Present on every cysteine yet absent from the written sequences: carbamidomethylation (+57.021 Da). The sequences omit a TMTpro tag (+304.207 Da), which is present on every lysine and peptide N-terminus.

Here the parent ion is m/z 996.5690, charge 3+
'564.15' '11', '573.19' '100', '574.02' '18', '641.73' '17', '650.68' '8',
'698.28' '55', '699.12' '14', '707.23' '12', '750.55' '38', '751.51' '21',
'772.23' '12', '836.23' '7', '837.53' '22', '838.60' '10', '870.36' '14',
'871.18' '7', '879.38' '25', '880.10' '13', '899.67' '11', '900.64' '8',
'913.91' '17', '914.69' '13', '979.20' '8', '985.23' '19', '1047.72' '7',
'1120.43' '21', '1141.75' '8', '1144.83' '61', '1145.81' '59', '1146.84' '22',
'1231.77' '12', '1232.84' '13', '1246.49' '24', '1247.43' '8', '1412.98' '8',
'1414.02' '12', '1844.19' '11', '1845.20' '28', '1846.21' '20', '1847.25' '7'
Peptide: TPSPLVLEGTIEQSSPPLSPTTK (0.90)
Chemical formula: C121[13C]14H225N27[15N]4O43
Monoisotopic mass: 2986.6724 Da
Error: +4.3 ppm
Bonds covered: 9 of 22
Protein match: Lymphocyte-specific protein 1 (LSP1, P33241)
Fragment matches:
ion	m/z
y(8)^2+	573.19
b(10)^2+	650.68
b(11)-H2O^2+	698.28
b(11)^2+	707.23
y(4)	750.55
y(4) isotope	751.51
y(5)	837.53
y(5) isotope	838.60
b(14)-H2O^2+	870.36
b(14)^2+	879.38
b(6)	899.67
b(6) isotope	900.64
y(7)	1047.72
b(8)	1141.75
y(8)	1144.83
y(9)	1231.77
b(11)	1412.98
b(15)	1844.19

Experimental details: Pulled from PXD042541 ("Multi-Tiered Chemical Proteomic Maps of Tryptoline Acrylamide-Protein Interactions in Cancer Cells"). The sample was taken from Homo sapiens. Conditions of this sample: strain: Ramos; material: cells. Protein digestion was performed with trypsin. Method used for fragmentation: CID. Fragment tolerance: 0.5 m/z.